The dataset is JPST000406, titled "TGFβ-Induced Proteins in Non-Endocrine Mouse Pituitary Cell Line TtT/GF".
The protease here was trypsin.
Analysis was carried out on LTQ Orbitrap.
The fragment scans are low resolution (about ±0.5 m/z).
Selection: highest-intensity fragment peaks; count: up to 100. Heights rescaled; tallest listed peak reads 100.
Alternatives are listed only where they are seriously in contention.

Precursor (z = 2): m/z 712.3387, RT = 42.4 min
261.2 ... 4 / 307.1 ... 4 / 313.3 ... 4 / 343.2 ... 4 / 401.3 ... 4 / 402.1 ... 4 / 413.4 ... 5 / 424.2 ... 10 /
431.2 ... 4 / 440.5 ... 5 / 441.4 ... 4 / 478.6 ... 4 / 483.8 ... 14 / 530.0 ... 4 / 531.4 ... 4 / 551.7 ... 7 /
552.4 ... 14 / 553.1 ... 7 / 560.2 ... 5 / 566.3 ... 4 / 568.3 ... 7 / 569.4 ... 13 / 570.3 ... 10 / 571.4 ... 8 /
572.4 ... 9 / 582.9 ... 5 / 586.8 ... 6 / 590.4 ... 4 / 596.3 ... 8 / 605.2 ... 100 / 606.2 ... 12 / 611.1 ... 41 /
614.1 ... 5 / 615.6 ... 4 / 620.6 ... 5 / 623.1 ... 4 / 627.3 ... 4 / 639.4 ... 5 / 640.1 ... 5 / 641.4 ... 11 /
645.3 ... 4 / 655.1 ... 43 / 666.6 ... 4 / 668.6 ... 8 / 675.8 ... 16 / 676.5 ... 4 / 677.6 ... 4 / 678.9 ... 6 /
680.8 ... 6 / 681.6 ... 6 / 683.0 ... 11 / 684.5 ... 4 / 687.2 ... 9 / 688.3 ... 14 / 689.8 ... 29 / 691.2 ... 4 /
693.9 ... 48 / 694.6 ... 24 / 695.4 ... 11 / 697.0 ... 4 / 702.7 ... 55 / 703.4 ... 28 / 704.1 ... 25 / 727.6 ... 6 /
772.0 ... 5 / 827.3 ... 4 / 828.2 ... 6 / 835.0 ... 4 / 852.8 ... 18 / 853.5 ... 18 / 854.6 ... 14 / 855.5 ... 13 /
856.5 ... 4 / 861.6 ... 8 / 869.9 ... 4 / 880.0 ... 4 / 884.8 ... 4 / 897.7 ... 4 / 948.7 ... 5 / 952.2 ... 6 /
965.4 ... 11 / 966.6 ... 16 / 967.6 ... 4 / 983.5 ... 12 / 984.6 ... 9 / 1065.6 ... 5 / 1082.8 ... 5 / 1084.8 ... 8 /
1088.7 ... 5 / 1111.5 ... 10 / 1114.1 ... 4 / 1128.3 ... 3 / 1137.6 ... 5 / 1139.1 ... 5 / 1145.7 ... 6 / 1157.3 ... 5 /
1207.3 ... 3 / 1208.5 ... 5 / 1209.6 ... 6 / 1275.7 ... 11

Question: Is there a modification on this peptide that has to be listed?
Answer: Yes, the peptide carries carbamidomethylation on C11 and a heavy SILAC label on K12.

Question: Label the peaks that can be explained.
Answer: y10(2+) at 605.2; y11(2+) at 655.1; p-H2O(2+) at 703.4; y6 at 853.5; y7 at 966.6; y4-NH3 at 552.4; y5-H2O at 688.3; y4 at 569.4; b9 at 983.5; b9-H2O at 965.4; y3-NH3 at 424.2; b10 at 1111.5; b9 13C at 984.6; y10 at 1209.6; y7 13C at 967.6; b4 at 343.2; y2 at 313.3

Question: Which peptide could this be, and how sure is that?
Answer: DVAGDIFHQQC[+57.0215]K[+6.0201], high, 99%

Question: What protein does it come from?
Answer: Glucose-6-phosphate 1-dehydrogenase X (G6pdx, Q00612), residues 375 to 386.

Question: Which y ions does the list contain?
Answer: y2, y4, y6, y7, y10 and y11.